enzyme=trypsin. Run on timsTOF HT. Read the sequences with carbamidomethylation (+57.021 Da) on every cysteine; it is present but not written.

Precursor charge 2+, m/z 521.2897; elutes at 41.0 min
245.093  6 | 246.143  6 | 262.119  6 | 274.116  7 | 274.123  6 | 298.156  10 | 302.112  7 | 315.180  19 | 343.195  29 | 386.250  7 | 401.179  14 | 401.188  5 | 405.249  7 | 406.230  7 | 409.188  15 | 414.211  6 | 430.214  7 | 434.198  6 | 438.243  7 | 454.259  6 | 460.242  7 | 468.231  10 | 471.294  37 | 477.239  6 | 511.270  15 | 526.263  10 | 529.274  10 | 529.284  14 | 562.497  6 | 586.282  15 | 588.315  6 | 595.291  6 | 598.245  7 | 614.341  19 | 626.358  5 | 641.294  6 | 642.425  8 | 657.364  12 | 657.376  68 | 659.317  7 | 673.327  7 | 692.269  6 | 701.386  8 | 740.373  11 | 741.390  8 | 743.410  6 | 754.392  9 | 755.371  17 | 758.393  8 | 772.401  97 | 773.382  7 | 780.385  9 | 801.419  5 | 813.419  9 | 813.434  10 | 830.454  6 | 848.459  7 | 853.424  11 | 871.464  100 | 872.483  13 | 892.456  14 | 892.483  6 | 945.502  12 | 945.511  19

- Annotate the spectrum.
  246.143 y2, 343.195 y3, 471.294 y4, 657.376 y5, 772.401 y6, 871.464 y7, 454.259 y4-NH3, 754.392 y6-H2O, 755.371 y6-NH3, 892.456 b8-H2O, 302.112 DW internal, 315.180 WK internal, 401.179 VDW internal, 529.274 VDWK internal

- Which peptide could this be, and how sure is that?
  1. AVVDWKPNI (0.99)

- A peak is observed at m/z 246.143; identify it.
  The ion y2 gives the peak at m/z 246.143; it corresponds to the last 2 residues (NI), charge 1+.

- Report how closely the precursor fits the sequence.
  m/z calculated: 521.2900. Resulting error: -0.6 ppm.

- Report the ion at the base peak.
  The m/z 871.464 peak is y7, meaning the last 7 residues (VDWKPNI), charge 1+.